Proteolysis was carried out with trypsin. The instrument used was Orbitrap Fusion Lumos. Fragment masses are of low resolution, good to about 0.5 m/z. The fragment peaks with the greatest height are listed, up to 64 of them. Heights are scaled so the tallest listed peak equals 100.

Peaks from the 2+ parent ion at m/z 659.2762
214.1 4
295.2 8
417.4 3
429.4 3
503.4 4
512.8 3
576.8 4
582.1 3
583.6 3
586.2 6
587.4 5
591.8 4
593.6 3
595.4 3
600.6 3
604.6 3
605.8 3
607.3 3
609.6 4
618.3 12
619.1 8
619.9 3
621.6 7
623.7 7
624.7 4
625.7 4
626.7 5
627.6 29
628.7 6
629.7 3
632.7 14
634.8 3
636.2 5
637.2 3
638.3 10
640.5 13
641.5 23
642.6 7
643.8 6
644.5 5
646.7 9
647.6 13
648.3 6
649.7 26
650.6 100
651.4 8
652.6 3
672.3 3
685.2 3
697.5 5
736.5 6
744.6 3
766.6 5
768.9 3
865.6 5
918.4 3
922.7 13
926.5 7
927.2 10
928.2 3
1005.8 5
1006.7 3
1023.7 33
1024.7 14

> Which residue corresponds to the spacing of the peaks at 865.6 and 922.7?
The peaks are 57.1 apart, matching glycine (G) with residue mass 57.0.

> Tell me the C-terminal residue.
R = arginine.

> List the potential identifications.
FM[+15.9949]TGEDGM[+15.9949]ELR (0.99)

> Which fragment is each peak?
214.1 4 unassigned
295.2 8 b2
417.4 3 y3
429.4 3 unassigned
503.4 4 unassigned
512.8 3 unassigned
576.8 4 unassigned
582.1 3 unassigned
583.6 3 unassigned
586.2 6 unassigned
587.4 5 unassigned
591.8 4 unassigned
593.6 3 unassigned
595.4 3 unassigned
600.6 3 unassigned
604.6 3 unassigned
605.8 3 unassigned
607.3 3 unassigned
609.6 4 unassigned
618.3 12 unassigned
619.1 8 unassigned
619.9 3 unassigned
621.6 7 unassigned
623.7 7 unassigned
624.7 4 unassigned
625.7 4 unassigned
626.7 5 unassigned
627.6 29 unassigned
628.7 6 unassigned
629.7 3 unassigned
632.7 14 unassigned
634.8 3 unassigned
636.2 5 unassigned
637.2 3 unassigned
638.3 10 unassigned
640.5 13 unassigned
641.5 23 unassigned
642.6 7 unassigned
643.8 6 unassigned
644.5 5 unassigned
646.7 9 unassigned
647.6 13 unassigned
648.3 6 unassigned
649.7 26 unassigned
650.6 100 prec-H2O++
651.4 8 unassigned
652.6 3 unassigned
672.3 3 unassigned
685.2 3 unassigned
697.5 5 b6
736.5 6 unassigned
744.6 3 unassigned
766.6 5 unassigned
768.9 3 unassigned
865.6 5 y7
918.4 3 unassigned
922.7 13 y8
926.5 7 unassigned
927.2 10 unassigned
928.2 3 unassigned
1005.8 5 unassigned
1006.7 3 unassigned
1023.7 33 y9
1024.7 14 y9 iso1

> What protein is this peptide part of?
Glycosyltransferase (SELMODRAFT_187154, D8TBQ9), residues 470 to 480; it is shared, with other genes numbering 1.